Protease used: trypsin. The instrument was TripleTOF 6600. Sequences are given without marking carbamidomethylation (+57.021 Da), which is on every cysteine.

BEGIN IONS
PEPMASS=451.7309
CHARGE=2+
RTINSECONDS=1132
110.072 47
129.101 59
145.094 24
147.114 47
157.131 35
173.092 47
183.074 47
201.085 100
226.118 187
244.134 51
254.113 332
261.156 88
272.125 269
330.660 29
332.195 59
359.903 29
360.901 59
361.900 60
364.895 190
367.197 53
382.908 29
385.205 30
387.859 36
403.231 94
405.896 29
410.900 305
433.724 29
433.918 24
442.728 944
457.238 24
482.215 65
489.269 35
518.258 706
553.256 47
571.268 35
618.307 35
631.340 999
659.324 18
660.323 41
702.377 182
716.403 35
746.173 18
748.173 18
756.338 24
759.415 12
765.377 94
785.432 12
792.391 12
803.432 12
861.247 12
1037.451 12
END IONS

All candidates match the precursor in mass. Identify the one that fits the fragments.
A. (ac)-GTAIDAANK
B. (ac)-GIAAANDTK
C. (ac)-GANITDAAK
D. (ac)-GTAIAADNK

A - (ac)-GTAIDAANK.

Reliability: 0.99
Assigned peaks: 147.114 -> y1; 261.156 -> y2; 332.195 -> y3; 403.231 -> y4; 518.258 -> y5; 631.340 -> y6; 702.377 -> y7; 803.432 -> y8; 201.085 -> b2; 272.125 -> b3; 385.205 -> b4; 571.268 -> b6; 756.338 -> b8; 129.101 -> y1-H2O; 183.074 -> b2-H2O; 254.113 -> b3-H2O; 367.197 -> b4-H2O; 553.256 -> b6-H2O; 173.092 -> a2; 442.728 -> precursor-H2O++